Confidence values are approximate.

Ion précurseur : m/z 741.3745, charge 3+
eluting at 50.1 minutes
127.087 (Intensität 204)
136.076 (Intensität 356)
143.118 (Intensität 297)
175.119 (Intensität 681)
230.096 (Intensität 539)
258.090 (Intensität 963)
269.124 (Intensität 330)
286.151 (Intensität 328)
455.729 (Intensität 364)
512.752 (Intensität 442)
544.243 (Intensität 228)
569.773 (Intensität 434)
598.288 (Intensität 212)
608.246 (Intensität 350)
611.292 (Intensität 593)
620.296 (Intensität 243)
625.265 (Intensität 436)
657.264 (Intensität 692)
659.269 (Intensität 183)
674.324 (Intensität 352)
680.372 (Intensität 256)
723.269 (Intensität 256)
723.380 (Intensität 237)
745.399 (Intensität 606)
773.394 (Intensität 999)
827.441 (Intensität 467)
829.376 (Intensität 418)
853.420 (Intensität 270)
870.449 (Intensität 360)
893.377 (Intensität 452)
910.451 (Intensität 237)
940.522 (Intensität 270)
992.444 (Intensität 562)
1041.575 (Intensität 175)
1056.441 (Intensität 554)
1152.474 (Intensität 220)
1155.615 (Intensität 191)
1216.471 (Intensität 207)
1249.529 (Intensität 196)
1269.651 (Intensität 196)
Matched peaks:
175.119,y_1 +R
723.380,y_5
870.449,y_6 +F
286.151,b_2 +ER
674.324,b_6
773.394,b_7 +V
910.451,b_8 +H
455.729,b_8^2
512.752,b_9^2 +N
569.773,b_10^2 +N
620.296,b_11^2 +T
853.420,y_6-NH3
269.124,b_2-NH3
611.292,b_11-H2O^2
745.399,a_7
136.076,immonium Y
Likeliest peptide: ERPGYAVHNNTLFYVK(+43.01)DR (confidence 0.85); else another sequence or form (confidence 0.15)
Chemical formula: C99H148N30O29 | Theoretical neutral mass: 2221.1028 Da | Mass error: -0.5 ppm | Bond coverage: 10 of 17 | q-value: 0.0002 | Taxon: Salpingoeca rosetta | Neutral mass: 2221.102 Da | Order not shown by the fragments: E1-R2, P3-A6, Y14-D17

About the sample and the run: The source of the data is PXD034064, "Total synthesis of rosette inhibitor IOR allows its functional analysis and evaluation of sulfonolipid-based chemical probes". Protease for the digest: trypsin.